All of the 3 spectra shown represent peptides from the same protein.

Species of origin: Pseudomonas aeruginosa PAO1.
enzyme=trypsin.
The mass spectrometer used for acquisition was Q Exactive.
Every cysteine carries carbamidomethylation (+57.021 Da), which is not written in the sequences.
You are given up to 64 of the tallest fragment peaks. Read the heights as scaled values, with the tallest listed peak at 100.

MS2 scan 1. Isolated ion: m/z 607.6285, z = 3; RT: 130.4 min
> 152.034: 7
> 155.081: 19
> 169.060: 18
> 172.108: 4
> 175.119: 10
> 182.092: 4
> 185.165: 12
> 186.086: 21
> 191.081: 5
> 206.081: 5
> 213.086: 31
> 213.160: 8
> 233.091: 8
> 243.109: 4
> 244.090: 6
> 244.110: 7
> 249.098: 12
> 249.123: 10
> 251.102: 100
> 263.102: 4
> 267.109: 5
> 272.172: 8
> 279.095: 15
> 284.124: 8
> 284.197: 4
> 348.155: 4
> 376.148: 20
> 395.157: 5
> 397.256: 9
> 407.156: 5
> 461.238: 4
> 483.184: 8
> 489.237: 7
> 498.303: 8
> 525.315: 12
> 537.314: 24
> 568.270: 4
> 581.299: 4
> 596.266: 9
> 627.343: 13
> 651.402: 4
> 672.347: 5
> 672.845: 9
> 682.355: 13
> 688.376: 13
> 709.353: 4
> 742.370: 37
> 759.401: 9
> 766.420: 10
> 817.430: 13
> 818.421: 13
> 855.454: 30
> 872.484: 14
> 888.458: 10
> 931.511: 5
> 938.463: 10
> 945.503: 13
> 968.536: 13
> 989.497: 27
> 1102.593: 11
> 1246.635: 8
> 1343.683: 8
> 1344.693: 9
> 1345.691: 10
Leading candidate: DYQAPDYLIDETHLK [0.99]
Fragment annotation: 397.26 [y3], 498.30 [y4], 627.34 [y5], 742.37 [y6], 855.45 [y7], 968.54 [y8], 1246.64 [y10], 1343.68 [y11], 672.35 [y11(2+)], 279.10 [b2], 407.16 [b3], 251.10 [a2], 284.12 [int. APD], 376.15 [int. PDY], 483.18 [int. DETH], 489.24 [int. PDYL], 1344.69 [y11+i], 1345.69 [y11+2i]

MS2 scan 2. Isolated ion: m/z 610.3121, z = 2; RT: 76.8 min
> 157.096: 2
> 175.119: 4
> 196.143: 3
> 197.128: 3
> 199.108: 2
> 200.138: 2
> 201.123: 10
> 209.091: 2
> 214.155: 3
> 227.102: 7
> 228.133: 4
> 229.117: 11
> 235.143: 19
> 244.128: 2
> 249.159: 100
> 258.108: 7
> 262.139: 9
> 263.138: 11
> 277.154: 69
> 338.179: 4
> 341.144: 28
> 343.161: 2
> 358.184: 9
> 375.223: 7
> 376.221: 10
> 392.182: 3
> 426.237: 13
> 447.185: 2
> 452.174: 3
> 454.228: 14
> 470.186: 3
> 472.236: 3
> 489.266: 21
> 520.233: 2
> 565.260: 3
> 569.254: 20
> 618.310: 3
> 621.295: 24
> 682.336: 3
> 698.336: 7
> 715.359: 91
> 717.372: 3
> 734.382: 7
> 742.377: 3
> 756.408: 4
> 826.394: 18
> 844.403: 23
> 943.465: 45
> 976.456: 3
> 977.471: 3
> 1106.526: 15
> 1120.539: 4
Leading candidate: IYVEPENIDK [0.99]
Fragment annotation: 262.14 [y2], 375.22 [y3], 489.27 [y4], 618.31 [y5], 715.36 [y6], 358.18 [y6(2+)], 844.40 [y7], 943.47 [y8], 472.24 [y8(2+)], 1106.53 [y9], 277.15 [b2], 376.22 [b3], 244.13 [y2-18], 698.34 [y6-17], 826.39 [y7-18], 249.16 [a2], 199.11 [int. EP-28], 200.14 [int. NI-28], 201.12 [int. VE-28], 209.09 [int. EP-18], 227.10 [int. EP], 228.13 [int. NI], 229.12 [int. VE], 235.14 [int. YV-28], 263.14 [int. YV], 341.14 [int. PEN], 343.16 [int. NID], 392.18 [int. YVE], 454.23 [int. PENI], 470.19 [int. EPEN], 569.25 [int. PENID]

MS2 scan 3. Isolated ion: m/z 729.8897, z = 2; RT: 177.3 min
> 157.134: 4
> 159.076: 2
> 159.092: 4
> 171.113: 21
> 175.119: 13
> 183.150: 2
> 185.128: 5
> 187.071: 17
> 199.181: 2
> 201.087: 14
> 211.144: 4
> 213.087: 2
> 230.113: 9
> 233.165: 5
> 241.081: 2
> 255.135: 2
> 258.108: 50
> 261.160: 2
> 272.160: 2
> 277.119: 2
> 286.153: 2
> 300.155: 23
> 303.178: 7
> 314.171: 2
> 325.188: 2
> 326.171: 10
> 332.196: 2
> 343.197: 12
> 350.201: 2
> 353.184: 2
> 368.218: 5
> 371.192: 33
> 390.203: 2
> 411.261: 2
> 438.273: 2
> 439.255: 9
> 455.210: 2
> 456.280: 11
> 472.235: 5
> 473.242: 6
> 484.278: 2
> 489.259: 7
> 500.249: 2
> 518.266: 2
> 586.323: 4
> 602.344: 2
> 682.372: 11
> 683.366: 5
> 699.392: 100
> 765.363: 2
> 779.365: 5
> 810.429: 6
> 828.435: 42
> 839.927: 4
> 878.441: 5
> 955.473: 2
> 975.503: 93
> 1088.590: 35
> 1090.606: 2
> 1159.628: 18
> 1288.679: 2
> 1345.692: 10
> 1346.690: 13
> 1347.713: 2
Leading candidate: IGEALFEPLWQR [0.99]
Fragment annotation: 175.12 [y1], 303.18 [y2], 489.26 [y3], 602.34 [y4], 699.39 [y5], 828.44 [y6], 975.50 [y7], 1088.59 [y8], 1159.63 [y9], 1288.68 [y10], 1345.69 [y11], 171.11 [b2], 300.16 [b3], 371.19 [b4], 484.28 [b5], 286.15 [y2-17], 472.24 [y3-17], 682.37 [y5-17], 810.43 [y6-18], 353.18 [b4-18], 272.16 [a3], 343.20 [a4], 456.28 [a5], 157.13 [int. AL-28], 159.08 [int. GE-28], 183.15 [int. PL-28], 185.13 [int. AL], 187.07 [int. GE], 201.09 [int. EA], 211.14 [int. PL], 233.17 [int. LF-28], 258.11 [int. GEA], 261.16 [int. LF], 277.12 [int. FE], 314.17 [int. EAL], 332.20 [int. ALF], 390.20 [int. LFE], 159.09 [immonium W], 1346.69 [y11+i]

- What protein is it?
  Aminopeptidase N (pepN, Q9HZC5).

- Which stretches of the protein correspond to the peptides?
  DYQAPDYLIDETHLK (13-27), IYVEPENIDK (219-228), IGEALFEPLWQR (658-669).

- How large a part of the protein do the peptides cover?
  4% of the sequence (37 out of 885 residues).